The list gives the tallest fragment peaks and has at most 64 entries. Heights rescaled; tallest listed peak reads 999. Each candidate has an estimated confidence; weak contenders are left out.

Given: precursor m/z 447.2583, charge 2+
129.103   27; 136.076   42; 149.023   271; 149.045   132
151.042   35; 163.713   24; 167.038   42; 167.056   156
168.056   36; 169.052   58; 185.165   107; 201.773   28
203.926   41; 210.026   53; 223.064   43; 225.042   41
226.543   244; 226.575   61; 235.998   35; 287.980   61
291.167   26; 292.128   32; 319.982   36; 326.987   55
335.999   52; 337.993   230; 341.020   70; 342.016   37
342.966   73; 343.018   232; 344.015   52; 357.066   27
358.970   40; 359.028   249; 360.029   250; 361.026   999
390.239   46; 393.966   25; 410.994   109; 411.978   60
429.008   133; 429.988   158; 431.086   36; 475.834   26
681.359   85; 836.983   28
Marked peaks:
| m/z | ion |
|---|---|
| 291.167 | y3 +SGK |
| 390.239 | y4 +V |
| 681.359 | y6 +YQ |
| 129.103 | y1-H2O |
| 185.165 | a2 |
| 136.076 | imm Y |
Top hit: VLYQVSGK (confidence 0.90)
Formula: C41H68N10O12
Calculated mass: 892.5018 Da
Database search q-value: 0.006
Species: Fervidobacterium pennivorans
Observed mass: 892.502 Da

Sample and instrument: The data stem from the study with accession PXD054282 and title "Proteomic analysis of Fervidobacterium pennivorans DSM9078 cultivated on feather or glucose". Material from Fervidobacterium pennivorans DSM 9078 was analysed. Recorded for this sample: strain: DSM 9078; genome: CP003260. Cleaved with trypsin. Which instrument? Orbitrap Exploris 480.